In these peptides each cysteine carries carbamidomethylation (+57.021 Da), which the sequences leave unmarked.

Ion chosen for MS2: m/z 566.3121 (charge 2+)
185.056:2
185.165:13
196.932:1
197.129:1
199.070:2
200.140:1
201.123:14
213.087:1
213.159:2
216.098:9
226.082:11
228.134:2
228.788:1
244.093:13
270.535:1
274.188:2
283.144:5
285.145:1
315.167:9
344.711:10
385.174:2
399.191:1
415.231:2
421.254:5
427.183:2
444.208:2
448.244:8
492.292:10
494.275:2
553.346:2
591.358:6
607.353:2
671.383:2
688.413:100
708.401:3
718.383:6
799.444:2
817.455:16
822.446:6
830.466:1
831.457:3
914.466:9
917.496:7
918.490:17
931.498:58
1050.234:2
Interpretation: SINQ[Deamidated]PVAFVR
Certainty: 99%
PTMs: deamidation on Q4 | Chemical formula: C51H82N14O15 | Monoisotopic mass: 1130.6084 Da | Error: +1.1 ppm | Backbone bonds with an ion: 7 of 9 | Observed mass: 1130.610 Da | Order taken from the database: S1-I2, V9-R10
Peak labels:
m/z 197.129: int. PV
m/z 200.140: int. IN-CO
m/z 201.123: b2
m/z 216.098: int. NQ[Deamidated]-CO
m/z 228.134: int. IN
m/z 244.093: int. NQ[Deamidated]
m/z 274.188: y2
m/z 315.167: b3
m/z 344.711: y6^2
m/z 415.231: int. PVAF
m/z 421.254: y3
m/z 427.183: b4-NH3
m/z 444.208: b4
m/z 492.292: y4
m/z 591.358: y5
m/z 671.383: y6-NH3
m/z 688.413: y6
m/z 817.455: y7
m/z 914.466: y8-NH3
m/z 931.498: y8

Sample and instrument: Source species: Homo sapiens. Sample details: run type: fraction series; material: cell lysate tryptic digest; method: 2D SCX-RP UHPLC-MS/MS, long gradients; fraction: SCX 20 mM salt step. The digesting enzyme was trypsin. Fragmented by HCD.